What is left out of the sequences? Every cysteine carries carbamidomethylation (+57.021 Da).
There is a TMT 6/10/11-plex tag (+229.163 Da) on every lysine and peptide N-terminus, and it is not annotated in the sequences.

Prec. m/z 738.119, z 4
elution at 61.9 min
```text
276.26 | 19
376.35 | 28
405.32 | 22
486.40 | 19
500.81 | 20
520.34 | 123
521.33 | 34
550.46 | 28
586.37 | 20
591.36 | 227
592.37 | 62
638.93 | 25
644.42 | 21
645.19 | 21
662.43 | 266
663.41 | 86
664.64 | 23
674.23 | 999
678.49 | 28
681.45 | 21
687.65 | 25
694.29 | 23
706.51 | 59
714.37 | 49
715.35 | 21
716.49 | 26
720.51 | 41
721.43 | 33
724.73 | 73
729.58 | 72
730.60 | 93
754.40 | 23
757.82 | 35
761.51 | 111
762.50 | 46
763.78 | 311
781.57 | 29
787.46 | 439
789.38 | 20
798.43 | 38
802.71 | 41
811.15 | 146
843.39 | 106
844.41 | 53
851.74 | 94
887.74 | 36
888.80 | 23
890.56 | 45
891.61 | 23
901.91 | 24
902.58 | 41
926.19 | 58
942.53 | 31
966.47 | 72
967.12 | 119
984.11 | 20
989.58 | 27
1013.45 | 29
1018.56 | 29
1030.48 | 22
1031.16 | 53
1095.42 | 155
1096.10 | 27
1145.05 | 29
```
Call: QVCGDSIKPEETEQEVAADETR, probability 0.99
PTMs: only the fixed ones | Molecular formula: C116[13C]8H203N31[15N]2O47S | Calculated monoisotopic mass: 2948.4439 Da | Matched intensity: 49% | Backbone bonds with an ion: 12 of 21 | Neutral mass: 2948.447 Da | Order taken from the database: Q1-D5, S6-I7, P9-E11, T12-E13, T21-R22
Labelled peaks:
```text
276.26 | 19 [y2]
376.35 | 28 [unassigned]
405.32 | 22 [y3]
486.40 | 19 [unassigned]
500.81 | 20 [unassigned]
520.34 | 123 [y4]
521.33 | 34 [y4 M+1]
550.46 | 28 [unassigned]
586.37 | 20 [unassigned]
591.36 | 227 [y5]
592.37 | 62 [y5 M+1]
638.93 | 25 [unassigned]
644.42 | 21 [y6-H2O]
645.19 | 21 [unassigned]
662.43 | 266 [y6]
663.41 | 86 [y6 M+1]
664.64 | 23 [unassigned]
674.23 | 999 [b8++]
678.49 | 28 [unassigned]
681.45 | 21 [unassigned]
687.65 | 25 [unassigned]
694.29 | 23 [unassigned]
706.51 | 59 [unassigned]
714.37 | 49 [unassigned]
715.35 | 21 [unassigned]
716.49 | 26 [unassigned]
720.51 | 41 [unassigned]
721.43 | 33 [unassigned]
724.73 | 73 [unassigned]
729.58 | 72 [unassigned]
730.60 | 93 [unassigned]
754.40 | 23 [unassigned]
757.82 | 35 [unassigned]
761.51 | 111 [y7]
762.50 | 46 [y7 M+1]
763.78 | 311 [unassigned]
781.57 | 29 [unassigned]
787.46 | 439 [unassigned]
789.38 | 20 [b5]
798.43 | 38 [unassigned]
802.71 | 41 [unassigned]
811.15 | 146 [unassigned]
843.39 | 106 [unassigned]
844.41 | 53 [unassigned]
851.74 | 94 [b11++]
887.74 | 36 [unassigned]
888.80 | 23 [unassigned]
890.56 | 45 [y8]
891.61 | 23 [y8 M+1]
901.91 | 24 [unassigned]
902.58 | 41 [unassigned]
926.19 | 58 [unassigned]
942.53 | 31 [unassigned]
966.47 | 72 [unassigned]
967.12 | 119 [unassigned]
984.11 | 20 [unassigned]
989.58 | 27 [b7]
1013.45 | 29 [unassigned]
1018.56 | 29 [y9]
1030.48 | 22 [unassigned]
1031.16 | 53 [unassigned]
1095.42 | 155 [b15++]
1096.10 | 27 [unassigned]
1145.05 | 29 [unassigned]
```

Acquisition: Species: Homo sapiens. Cleaved with trypsin. Mass spectrometer: Orbitrap Fusion Lumos. Fragmentation method: CID. Fragments were measured at unit resolution, so match them within 0.5 m/z.